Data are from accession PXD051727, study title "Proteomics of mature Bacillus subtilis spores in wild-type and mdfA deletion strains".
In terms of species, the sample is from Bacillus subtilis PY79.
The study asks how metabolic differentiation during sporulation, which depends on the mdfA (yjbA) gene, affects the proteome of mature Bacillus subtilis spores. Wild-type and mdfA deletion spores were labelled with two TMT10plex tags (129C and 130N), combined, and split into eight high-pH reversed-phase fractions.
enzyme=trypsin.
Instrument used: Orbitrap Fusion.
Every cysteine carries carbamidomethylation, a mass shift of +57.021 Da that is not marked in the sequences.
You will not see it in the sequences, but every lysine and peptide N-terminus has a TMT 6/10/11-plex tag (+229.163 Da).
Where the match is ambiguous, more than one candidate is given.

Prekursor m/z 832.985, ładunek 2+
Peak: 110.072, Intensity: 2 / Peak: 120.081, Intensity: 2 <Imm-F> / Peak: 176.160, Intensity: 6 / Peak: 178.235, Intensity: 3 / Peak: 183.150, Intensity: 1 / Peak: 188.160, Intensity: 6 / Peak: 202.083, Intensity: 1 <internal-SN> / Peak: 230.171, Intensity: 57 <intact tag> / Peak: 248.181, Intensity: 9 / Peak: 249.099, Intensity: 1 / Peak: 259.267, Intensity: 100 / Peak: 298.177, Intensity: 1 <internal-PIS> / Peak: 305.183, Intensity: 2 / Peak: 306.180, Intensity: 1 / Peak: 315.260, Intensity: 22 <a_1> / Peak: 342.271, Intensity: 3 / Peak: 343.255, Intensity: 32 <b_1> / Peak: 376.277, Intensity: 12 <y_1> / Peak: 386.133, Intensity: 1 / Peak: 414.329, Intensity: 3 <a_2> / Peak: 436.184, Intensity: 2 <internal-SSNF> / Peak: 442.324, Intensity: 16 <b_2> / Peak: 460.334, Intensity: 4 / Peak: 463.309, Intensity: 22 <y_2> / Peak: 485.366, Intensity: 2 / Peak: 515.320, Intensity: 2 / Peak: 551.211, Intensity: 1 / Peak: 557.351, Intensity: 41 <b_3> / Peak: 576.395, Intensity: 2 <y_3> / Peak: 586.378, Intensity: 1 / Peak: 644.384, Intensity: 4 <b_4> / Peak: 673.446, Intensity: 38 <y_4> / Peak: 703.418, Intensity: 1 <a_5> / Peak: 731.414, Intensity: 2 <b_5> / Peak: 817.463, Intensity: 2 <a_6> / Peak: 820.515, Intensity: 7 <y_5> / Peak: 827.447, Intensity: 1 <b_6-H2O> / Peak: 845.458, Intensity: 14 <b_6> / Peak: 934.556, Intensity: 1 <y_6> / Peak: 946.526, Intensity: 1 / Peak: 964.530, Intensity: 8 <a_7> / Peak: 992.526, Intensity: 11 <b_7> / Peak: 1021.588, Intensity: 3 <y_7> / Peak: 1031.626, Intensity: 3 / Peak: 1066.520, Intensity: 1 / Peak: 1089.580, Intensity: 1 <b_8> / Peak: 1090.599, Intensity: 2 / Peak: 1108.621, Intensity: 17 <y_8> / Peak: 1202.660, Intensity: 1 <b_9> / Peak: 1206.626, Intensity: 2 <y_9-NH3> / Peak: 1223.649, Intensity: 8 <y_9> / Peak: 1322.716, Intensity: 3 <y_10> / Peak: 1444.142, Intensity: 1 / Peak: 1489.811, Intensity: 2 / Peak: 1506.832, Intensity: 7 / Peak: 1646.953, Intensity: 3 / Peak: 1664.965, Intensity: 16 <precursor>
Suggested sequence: IVDSSNFPISK
Match probability: 99%
PTMs: only the fixed ones | Formula: C70[13C]8H127N15[15N]2O22 | Bonds covered: 10 of 10 | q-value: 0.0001